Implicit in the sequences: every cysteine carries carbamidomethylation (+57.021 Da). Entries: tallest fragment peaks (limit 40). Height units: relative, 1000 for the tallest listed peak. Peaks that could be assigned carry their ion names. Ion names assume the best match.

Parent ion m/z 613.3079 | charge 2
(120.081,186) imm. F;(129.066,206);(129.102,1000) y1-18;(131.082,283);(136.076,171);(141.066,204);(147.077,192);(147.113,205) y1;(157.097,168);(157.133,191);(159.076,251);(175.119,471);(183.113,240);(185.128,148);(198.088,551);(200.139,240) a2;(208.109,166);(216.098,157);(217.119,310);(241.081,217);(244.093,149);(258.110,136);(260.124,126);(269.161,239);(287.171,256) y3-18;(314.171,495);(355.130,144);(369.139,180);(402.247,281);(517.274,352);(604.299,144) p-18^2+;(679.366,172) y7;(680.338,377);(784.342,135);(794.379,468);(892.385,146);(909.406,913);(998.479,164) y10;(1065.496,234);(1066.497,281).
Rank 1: QVDGFTSSVSAK
Confidence: very likely
Elemental formula: C52H84N14O20 | Theoretical neutral mass: 1224.5986 Da | Measured neutral mass: 1224.601 Da

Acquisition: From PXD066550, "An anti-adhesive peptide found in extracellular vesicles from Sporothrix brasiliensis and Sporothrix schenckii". The sample material stems from Sporothrix sp. The proteins had been digested by trypsin. Measured on Orbitrap Exploris 480 (HCD).